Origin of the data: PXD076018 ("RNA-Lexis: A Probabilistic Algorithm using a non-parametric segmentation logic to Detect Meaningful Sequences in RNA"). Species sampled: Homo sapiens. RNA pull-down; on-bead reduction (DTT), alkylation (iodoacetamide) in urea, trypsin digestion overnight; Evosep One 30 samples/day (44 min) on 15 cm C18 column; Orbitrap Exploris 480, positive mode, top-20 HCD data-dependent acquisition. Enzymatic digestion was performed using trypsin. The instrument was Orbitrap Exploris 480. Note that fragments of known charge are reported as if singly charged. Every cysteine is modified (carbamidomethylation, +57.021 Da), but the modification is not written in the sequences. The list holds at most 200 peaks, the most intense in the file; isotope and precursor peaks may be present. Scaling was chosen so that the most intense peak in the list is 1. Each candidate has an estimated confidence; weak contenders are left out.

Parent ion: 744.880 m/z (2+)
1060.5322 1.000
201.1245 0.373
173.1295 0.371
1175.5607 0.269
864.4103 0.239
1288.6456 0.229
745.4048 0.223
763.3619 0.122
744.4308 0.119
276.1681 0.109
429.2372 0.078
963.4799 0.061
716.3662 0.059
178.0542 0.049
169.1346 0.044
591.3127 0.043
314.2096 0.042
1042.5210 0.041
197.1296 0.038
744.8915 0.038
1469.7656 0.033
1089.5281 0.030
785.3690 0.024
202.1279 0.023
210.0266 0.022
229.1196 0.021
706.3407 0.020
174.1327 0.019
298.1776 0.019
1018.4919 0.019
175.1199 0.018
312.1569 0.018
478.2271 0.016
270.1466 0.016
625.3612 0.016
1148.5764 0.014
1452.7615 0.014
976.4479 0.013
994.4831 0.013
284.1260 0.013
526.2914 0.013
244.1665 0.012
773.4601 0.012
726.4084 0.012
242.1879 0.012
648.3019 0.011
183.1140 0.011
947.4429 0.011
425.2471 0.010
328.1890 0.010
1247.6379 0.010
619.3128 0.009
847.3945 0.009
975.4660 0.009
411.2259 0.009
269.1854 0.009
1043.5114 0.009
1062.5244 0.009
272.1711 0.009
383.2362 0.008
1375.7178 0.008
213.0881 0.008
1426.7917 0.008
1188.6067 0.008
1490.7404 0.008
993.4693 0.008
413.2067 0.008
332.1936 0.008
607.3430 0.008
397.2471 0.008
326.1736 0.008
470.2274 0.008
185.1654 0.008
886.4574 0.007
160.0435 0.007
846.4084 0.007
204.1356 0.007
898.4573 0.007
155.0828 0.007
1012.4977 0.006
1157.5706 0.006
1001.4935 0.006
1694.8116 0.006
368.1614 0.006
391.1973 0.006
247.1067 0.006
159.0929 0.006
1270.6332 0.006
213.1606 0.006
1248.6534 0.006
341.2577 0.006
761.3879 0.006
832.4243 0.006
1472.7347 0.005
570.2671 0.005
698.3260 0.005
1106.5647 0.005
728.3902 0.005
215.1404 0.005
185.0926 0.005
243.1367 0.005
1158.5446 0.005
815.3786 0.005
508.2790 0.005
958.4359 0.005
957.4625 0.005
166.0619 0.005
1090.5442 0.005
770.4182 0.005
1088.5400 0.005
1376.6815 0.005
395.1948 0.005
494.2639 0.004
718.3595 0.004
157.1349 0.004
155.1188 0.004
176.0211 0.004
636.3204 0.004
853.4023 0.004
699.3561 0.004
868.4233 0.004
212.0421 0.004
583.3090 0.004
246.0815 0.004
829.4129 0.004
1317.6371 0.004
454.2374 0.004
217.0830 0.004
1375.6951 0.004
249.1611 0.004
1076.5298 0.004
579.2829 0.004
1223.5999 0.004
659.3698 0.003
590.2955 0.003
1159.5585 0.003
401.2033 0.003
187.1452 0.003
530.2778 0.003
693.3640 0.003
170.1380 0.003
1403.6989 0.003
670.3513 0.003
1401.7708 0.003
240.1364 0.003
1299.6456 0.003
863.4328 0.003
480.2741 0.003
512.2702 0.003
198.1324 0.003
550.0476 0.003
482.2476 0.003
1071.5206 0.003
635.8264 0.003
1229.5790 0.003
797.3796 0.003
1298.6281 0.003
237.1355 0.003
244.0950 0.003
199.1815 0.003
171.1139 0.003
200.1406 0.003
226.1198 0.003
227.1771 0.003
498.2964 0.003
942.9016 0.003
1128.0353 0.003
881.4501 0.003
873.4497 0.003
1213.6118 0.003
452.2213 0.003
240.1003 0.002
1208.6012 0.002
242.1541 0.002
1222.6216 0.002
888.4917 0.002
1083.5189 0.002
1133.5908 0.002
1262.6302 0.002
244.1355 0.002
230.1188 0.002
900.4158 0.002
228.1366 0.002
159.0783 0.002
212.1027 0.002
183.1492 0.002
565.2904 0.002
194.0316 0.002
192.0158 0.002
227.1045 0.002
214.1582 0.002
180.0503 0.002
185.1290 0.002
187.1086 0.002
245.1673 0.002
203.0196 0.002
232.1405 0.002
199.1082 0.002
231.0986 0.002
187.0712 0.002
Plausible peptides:
1) TVLDPVTGDLSDTR | 99%
Chemical formula: C62H105N17O25
Monoisotopic mass: 1487.7468 Da
Bonds covered: 12 of 13
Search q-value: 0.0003
Taxon: Homo sapiens
Fragment assignments: 1060.53 is y10; 201.12 is b2; 173.13 is a2; 1175.56 is y11; 864.41 is y8; 1288.65 is y12; 763.36 is y7; 276.17 is y2; 429.24 is b4; 963.48 is y9; 169.13 is internal PV-CO; 591.31 is y5; 314.21 is b3; 1042.52 is y10-H2O; 197.13 is internal PV; 202.13 is b2 M+1; 229.12 is internal LD; 706.34 is y6; 174.13 is a2 M+1; 298.18 is internal PVT; 175.12 is y1; 312.16 is internal DPV; 478.23 is y4; 625.36 is b6; 526.29 is b5; 726.41 is b7; 183.11 is b2-H2O; 328.19 is internal VLD; 411.23 is b4-H2O; 1043.51 is y10-NH3; 213.09 is internal DP; 413.21 is internal DPVT; 607.34 is b6-H2O; 326.17 is internal LDP; 470.23 is internal PVTGD; 185.17 is internal VL-CO; 898.46 is b9; 391.20 is y3; 1270.63 is y12-H2O; 213.16 is internal VL; 185.09 is internal DP-CO; 1158.54 is y11-NH3; 508.28 is b5-H2O; 583.31 is internal PVTGDL; 217.08 is internal DT; 579.28 is y11-H2O(2+); 170.14 is internal PV-CO M+1; 198.13 is internal PV M+1; 482.25 is y9(2+); 635.83 is y12-H2O(2+); 498.30 is a5; 1213.61 is b12; 159.08 is internal TG